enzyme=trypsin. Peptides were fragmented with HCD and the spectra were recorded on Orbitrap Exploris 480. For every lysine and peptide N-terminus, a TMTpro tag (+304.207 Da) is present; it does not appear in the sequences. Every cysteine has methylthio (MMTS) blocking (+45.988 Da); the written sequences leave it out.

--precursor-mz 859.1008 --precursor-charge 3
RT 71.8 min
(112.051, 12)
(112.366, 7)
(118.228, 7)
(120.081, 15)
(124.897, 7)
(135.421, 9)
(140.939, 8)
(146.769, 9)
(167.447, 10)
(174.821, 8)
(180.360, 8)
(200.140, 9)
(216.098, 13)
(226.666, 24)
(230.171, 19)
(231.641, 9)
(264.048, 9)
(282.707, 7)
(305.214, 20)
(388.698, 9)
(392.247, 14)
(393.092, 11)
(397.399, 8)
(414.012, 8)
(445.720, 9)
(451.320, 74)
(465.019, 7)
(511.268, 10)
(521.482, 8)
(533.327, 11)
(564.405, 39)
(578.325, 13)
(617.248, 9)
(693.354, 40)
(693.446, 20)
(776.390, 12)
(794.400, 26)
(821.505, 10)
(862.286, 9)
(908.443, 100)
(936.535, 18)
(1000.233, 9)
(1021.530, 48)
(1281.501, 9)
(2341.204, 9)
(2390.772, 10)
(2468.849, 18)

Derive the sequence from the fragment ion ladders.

The precursor at m/z 859.1008 with charge 3+ has a neutral mass of 2574.281 Da.

Here is the y series, read from the C-terminus and starting from water plus a proton (19.018):
y1 451.320: +432.302 = K(+304.21)
y2 564.405: +113.085 = L/I
y3 693.446: +129.041 = E
y4 821.505: +128.059 = Q
y5 936.535: +115.030 = D
MH+ minus the last y ion: 1638.75 = a gap of unknown composition

In the b series, reading runs from the N-terminus and begins at a proton (1.007):
b1 392.247: +391.240 = S with the terminal +304.21
b2 578.325: +186.078 = W
b3 693.354: +115.029 = D
b4 794.400: +101.046 = T
b5 908.443: +114.043 = N
b6 1021.530: +113.087 = L/I

b 1021.530 plus y 936.535 differs from the neutral mass plus two protons by 618.23 = a gap of unknown composition

Sequence with mass gaps: SWDTNL(618.23 Da)DQELK. Mass does not tell L from I, so L stands for either.

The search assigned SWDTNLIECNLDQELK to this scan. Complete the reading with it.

IEC(mmts)NL accounts for the 618.23 gap (calc. 618.251).
Its calculated mass is 2574.296 Da, and the precursor gives 2574.281.

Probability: 0.99
Annotation: b5+ = 908.443, y1+ = 451.320, b6+ = 1021.530, b3+ = 693.354, y2+ = 564.405, b4+ = 794.400, tag ion = 305.214, y3+ = 693.446, y5+ = 936.535, b1+ = 392.247, b2+ = 578.325, internal-TN = 216.098, b4-H2O+ = 776.390, internal-ECN = 393.092, y4+ = 821.505, internal-CN = 264.048, y2++ = 282.707